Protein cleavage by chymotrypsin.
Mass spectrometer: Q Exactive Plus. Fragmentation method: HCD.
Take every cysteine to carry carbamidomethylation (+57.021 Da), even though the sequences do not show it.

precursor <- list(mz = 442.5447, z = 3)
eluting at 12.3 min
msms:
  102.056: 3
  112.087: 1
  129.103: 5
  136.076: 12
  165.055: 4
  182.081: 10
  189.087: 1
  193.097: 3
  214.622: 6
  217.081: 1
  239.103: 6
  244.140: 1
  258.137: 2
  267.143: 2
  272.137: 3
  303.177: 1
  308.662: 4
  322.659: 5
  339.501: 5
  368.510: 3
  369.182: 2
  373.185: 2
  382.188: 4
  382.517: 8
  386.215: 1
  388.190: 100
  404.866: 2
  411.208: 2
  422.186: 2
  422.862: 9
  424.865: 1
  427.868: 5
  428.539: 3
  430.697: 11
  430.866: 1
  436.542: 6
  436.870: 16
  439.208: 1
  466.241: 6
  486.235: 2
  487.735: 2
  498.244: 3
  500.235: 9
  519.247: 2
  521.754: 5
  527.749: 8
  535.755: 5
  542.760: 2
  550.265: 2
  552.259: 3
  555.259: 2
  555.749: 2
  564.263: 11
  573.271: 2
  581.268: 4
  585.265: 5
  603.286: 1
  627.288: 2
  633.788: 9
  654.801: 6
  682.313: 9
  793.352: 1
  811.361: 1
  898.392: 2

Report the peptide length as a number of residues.
Length: 11 residues.

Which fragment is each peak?
182.081 y1 +Y, 239.103 y2 +G, 466.241 y4 +RA, 581.268 y5 +D, 682.313 y6 +T, 811.361 y7 +E, 898.392 y8 +S, 527.749 y9(2+) +R, 585.265 y10(2+) +D, 272.137 b2 +RD, 214.622 b3(2+) +R, 258.137 b4(2+) +S, 322.659 b5(2+) +E, 373.185 b6(2+) +T, 430.697 b7(2+) +D, 793.352 y7-H2O, 411.208 b3-NH3, 498.244 b4-NH3, 627.288 b5-NH3, 422.186 b7-NH3(2+), 500.235 b8-NH3(2+), 535.755 b9-NH3(2+), 564.263 b10-NH3(2+), 244.140 a2, 436.542 precursor-H2O(3+), 436.870 precursor-NH3(3+), 189.087 internal SE-CO, 217.081 internal SE, 102.056 Imm-E, 112.087 Imm-R-NH3, 136.076 Imm-Y

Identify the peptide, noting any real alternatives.
RDRSETDRAGY
Confidence: 0.99
Other contenders: none found

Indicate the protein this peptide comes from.
Probable ATP-dependent RNA helicase DDX17 (DDX17, Q92841), residues 603 to 613.

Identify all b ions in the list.
b2, b3, b4, b5, b6 and b7.

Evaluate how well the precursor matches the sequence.
From the calculated m/z, 442.5446, an error of +0.2 ppm follows.